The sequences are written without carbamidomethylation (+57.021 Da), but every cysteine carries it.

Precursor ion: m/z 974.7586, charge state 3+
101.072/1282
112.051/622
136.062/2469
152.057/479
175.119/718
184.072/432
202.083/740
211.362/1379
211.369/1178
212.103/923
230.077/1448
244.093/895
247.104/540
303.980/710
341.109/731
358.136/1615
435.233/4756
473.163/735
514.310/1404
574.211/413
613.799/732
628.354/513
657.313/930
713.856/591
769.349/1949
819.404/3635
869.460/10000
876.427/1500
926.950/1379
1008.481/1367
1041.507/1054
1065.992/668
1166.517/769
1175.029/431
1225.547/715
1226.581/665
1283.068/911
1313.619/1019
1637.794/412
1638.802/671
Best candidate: NDQDTW(diox)DYTNPNLSGQGDPGSNPNKR, probable, 90%
Theoretical neutral mass: 2921.2448 Da
Precursor mass error: +3.1 ppm
Matched intensity: 82%
Backbone bonds with an ion: 17 of 25
Protein's organism: Mus musculus
Assignments: 101.072 = Q immonium; 175.119 = y1; 202.083 = a2; 212.103 = int NP; 230.077 = b2; 244.093 = int DQ; 341.109 = b3-NH3; 358.136 = b3; 435.233 = y8++; 473.163 = b4; 514.310 = y4; 574.211 = b5; 613.799 = y12++; 628.354 = y5; 657.313 = y13++; 713.856 = y14++; 819.404 = y16++; 869.460 = y8; 876.427 = y17++; 926.950 = y18++; 1008.481 = y19++; 1041.507 = y10; 1065.992 = y20++; 1166.517 = y21-NH3++; 1175.029 = y21++; 1225.547 = y22++; 1226.581 = y12; 1283.068 = y23++; 1313.619 = y13; 1637.794 = y16; 1638.802 = y16 M+1

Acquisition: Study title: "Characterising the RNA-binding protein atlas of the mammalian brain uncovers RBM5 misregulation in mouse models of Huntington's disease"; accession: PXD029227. The sample material stems from Mus musculus. Recorded for this sample: material: brain hemisphere dissociated cells; genotype: wild type (R6/2 littermate); treatment: UV cross-linked (254 nm); extract: oligo(dT) pull-down of RNA-bound peptides; method: Q Exactive HF, C18 nanoLC, DDA. The protease used was trypsin. Fragmented by HCD.